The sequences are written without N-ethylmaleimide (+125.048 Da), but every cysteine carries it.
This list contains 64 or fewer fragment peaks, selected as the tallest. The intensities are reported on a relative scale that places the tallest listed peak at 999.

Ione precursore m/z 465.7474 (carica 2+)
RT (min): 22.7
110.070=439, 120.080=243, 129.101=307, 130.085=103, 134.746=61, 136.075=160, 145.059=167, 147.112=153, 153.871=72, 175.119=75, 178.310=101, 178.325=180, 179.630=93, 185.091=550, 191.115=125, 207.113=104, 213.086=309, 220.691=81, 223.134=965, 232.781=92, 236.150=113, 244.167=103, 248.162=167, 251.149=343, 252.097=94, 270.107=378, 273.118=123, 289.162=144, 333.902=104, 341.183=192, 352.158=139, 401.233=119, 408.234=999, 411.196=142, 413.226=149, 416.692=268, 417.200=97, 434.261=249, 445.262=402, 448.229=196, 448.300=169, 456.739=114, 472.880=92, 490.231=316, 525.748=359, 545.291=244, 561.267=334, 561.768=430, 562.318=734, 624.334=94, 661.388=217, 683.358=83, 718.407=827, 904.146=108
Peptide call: DPGVQSVTK
Conf.: near certain, 99%
Lower-ranked matches: none in contention
PTMs: none
Mass error: -1.7 ppm
Share of listed intensity explained: 42%
Backbone bonds with an ion: 7 of 8
Measured neutral mass: 929.480 Da
Stretches of unproven order: S6-V7
Matched peaks: y1+ +K at 147.112 | y2+ +T at 248.162 | y4+ +SV at 434.261 | y5+ +Q at 562.318 | y6+ +V at 661.388 | y7+ +G at 718.407 | y8++ +P at 408.234 | b2+ +DP at 213.086 | b3+ +G at 270.107 | y1-H2O+ at 129.101 | y1-NH3+ at 130.085 | y5-NH3+ at 545.291 | b3-H2O+ at 252.097 | a2+ at 185.091 | precursor-H2O++ at 456.739

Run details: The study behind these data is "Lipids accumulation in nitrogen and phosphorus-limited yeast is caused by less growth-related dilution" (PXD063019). The study's record names Yarrowia lipolytica and Rhodotorula toruloides. The sample: strain: IFO0880; material: cells; method: label-free data-dependent acquisition, Orbitrap Fusion Lumos. The proteins were cleaved with trypsin. Fragmentation mode: HCD.